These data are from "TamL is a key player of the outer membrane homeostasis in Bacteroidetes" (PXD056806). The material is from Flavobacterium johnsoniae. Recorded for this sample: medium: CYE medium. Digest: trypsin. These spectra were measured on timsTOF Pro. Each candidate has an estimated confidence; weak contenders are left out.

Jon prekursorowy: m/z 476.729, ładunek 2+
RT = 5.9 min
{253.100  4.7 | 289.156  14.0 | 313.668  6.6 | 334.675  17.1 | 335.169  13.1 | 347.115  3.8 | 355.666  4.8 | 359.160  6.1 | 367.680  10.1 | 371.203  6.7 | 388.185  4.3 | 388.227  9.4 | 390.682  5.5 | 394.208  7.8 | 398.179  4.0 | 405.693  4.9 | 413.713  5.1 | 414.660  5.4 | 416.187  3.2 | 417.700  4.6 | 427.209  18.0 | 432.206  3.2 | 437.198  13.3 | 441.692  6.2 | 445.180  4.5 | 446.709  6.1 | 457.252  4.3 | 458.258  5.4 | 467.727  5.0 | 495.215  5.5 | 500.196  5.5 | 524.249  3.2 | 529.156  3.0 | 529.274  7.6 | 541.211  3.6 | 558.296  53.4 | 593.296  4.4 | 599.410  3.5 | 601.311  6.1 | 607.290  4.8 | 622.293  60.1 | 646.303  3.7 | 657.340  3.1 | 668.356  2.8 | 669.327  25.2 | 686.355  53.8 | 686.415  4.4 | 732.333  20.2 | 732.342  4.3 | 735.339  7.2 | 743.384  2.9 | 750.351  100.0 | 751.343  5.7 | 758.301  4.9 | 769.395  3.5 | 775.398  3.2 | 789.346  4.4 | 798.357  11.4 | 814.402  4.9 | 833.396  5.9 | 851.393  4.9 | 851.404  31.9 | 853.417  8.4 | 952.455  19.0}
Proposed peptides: {"TTQM(+15.99)SVNR": "almost certain"}
Chemical formula: C36H65N13O15S; Calculated monoisotopic mass: 951.4444 Da; Share of listed intensity explained: 51%; Backbone bonds with an ion: 4 of 7; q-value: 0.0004; Protein: Outer membrane receptor proteins, mostly Fe transport (SAMN05444388_103133, A0A1M5KNR4); Residues: 203-210; Taxon: Flavobacterium johnsoniae; Order not shown by the fragments: M4-S5, V6-R8
Assigned peaks: 388.227 (y_3), 622.293 (y_5), 750.351 (y_6), 851.404 (y_7), 371.203 (y_3-NH3), 457.252 (y_4-H2O), 558.296 (y_5-CH4SO), 686.355 (y_6-CH4SO), 732.342 (y_6-H2O), 833.396 (y_7-H2O), 417.700 (y_7-NH3++), 467.727 (precursor-H2O++), 952.455 (precursor)